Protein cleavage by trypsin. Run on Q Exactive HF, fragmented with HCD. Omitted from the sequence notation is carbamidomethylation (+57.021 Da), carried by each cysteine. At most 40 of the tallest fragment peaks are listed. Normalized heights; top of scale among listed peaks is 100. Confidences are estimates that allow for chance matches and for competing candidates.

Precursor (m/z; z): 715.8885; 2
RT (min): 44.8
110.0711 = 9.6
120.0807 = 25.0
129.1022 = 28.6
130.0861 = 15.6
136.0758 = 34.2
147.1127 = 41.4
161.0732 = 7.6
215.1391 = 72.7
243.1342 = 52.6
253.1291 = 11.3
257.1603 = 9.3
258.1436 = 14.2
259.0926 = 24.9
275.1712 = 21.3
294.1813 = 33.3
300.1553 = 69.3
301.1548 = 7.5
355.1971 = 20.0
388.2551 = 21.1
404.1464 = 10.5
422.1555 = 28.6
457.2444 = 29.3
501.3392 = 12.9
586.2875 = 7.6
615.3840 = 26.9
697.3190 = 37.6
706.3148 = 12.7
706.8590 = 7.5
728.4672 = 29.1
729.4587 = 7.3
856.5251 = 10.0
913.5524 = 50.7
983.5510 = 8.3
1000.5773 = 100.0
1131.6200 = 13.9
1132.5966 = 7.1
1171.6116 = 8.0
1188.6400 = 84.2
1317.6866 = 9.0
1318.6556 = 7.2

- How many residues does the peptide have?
  A total of 13 residues.

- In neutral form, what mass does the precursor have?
  (m/z − 1.00728) × 2 = 1429.762 Da.

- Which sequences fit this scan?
  LEGMSGQLNLLQK, probability 99%

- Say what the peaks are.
  129.10 y1-H2O; 130.09 y1-NH3; 147.11 y1; 215.14 a2; 243.13 b2; 257.16 y2-H2O; 258.14 y2-NH3; 275.17 y2; 300.16 b3; 388.26 y3; 501.34 y4; 615.38 y5; 728.47 y6; 856.53 y7; 913.55 y8; 983.55 y9-NH3; 1000.58 y9; 1131.62 y10; 1171.61 y11-NH3; 1188.64 y11; 1317.69 y12

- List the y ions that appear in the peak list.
  y1, y2, y3, y4, y5, y6, y7, y8, y9, y10, y11 and y12.

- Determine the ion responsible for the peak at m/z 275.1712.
  That peak, m/z 275.1712, is y2: the last 2 residues (QK), charge 1+.